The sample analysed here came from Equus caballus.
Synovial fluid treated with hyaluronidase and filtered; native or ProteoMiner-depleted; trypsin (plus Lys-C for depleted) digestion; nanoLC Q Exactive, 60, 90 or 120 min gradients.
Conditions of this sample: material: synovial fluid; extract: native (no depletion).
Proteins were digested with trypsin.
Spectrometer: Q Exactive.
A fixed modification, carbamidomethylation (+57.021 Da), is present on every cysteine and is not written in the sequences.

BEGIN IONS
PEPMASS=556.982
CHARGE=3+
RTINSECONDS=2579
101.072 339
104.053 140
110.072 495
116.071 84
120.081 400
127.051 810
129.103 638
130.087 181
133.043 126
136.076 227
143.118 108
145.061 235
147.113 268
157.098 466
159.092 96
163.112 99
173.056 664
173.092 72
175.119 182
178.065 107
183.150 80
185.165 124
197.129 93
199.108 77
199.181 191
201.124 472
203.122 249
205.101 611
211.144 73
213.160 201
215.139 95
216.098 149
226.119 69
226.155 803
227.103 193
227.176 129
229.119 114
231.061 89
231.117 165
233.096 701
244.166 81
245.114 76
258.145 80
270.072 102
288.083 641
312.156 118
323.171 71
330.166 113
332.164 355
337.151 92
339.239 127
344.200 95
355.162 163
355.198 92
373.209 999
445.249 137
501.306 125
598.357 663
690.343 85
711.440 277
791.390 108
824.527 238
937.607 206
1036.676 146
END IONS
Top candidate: GDDITMVLILPKPEK, near certain, 99%
Mods: none
Calculated monoisotopic mass: 1667.9168 Da
Protein: Antithrombin-III (SERPINC1, A0A9L0S3J2)
Position in protein: 370-384
Taxon: Equus caballus
Peaks accounted for:
mz,ion
373.209,y3
173.056,b2
598.357,y5
288.083,b3
129.103,y1-H2O
332.164,TMV internal
711.440,y6
147.113,y1
824.527,y7
145.061,a2
937.607,y8
130.087,y1-NH3
1036.676,y9
104.053,immonium M
445.249,ITMV internal
339.239,LPK internal
501.306,y4
312.156,DIT-H2O internal
330.166,DIT internal
270.072,b3-H2O
344.200,MVL internal
355.198,y3-H2O
258.145,y2-H2O